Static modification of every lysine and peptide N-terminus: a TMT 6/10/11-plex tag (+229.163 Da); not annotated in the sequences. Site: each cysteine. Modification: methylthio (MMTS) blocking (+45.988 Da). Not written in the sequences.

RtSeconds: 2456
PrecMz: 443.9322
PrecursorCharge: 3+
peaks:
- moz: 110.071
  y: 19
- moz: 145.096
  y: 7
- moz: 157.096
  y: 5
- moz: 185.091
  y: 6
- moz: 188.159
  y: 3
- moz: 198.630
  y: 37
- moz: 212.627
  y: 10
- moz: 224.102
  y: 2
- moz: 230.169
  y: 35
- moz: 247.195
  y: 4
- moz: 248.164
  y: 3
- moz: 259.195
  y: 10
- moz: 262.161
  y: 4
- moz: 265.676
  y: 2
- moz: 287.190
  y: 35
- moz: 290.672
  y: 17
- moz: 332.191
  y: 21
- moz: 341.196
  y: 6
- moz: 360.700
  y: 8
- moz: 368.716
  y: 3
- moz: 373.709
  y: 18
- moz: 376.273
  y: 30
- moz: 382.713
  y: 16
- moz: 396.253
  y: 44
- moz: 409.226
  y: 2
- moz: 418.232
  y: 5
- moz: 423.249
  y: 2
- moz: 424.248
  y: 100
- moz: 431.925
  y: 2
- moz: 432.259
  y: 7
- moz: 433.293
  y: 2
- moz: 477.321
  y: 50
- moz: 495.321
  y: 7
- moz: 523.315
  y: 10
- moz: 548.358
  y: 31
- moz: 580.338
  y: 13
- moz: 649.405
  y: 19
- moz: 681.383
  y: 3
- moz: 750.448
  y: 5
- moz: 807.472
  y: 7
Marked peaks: 424.25 is b2, 477.32 is y2, 396.25 is a2, 287.19 is b1, 230.17 is cleaved tag, 548.36 is y3, 376.27 is y1, 332.19 is b5-H2O 2+, 649.41 is y4, 110.07 is Imm-H, 290.67 is b4 2+, 382.71 is b6-H2O 2+, 580.34 is b4, 212.63 is b2 2+, 523.32 is b3, 259.20 is a1, 807.47 is y6, 495.32 is a3, 341.20 is b5 2+, 157.10 is internal VG, 418.23 is b7-H2O 2+, 750.45 is y5, 262.16 is b3 2+, 681.38 is b5, 265.68 is y3-H2O 2+
Best match: GHVGTTATK, high
Chemical formula: C52[13C]8H102N14[15N]2O17
Theoretical neutral mass: 1328.7818 Da
Precursor mass error: -5.3 ppm
Matched intensity: 82%
Cleavages seen: 8 of 8
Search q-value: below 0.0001
Neutral mass: 1328.775 Da
Order not shown by the fragments: none

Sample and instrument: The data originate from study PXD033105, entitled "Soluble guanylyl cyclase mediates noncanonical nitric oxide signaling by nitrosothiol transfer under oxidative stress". Organisms in this study: Mus musculus and Rattus norvegicus. The proteins underwent trypsin digestion. Instrument of acquisition: Q Exactive HF.